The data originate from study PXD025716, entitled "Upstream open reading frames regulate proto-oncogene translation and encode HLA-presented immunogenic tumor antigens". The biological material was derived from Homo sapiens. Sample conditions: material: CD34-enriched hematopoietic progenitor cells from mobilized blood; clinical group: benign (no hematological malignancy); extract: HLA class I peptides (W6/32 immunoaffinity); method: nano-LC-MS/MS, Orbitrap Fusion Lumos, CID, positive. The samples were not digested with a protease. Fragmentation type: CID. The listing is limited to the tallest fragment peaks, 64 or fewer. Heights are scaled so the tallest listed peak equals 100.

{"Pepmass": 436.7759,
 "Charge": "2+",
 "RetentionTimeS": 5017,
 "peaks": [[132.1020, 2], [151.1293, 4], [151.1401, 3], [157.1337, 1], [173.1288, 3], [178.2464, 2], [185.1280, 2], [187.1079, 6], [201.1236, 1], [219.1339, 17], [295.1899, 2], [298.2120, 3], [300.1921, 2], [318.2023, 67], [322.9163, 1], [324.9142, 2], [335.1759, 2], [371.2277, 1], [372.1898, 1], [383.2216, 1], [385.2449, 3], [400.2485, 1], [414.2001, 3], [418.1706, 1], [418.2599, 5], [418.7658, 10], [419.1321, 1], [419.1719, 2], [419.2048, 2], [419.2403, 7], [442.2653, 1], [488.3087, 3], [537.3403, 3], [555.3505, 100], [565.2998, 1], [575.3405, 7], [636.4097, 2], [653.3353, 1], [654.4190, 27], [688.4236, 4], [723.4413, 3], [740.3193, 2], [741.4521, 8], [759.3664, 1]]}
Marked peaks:
y1: 132.10
y2: 219.13
y3: 318.20
y5: 488.31
y6: 575.34
y7: 688.42
b2: 185.13
b3: 298.21
b4: 385.24
b5: 442.27
b6: 555.35
b7: 654.42
b8: 741.45
y2-H2O: 201.12
y3-H2O: 300.19
b6-H2O: 537.34
b7-H2O: 636.41
b8-H2O: 723.44
a2: 157.13
int. VS: 187.11
int. LLSG: 371.23
Best hit: ALLSGIVSI [99%]
Mods: none; Share of listed intensity explained: 82%; Backbone bonds with an ion: 7 of 8; Protein's organism: Homo sapiens; Measured neutral mass: 871.537 Da; Order taken from the database: A1-L2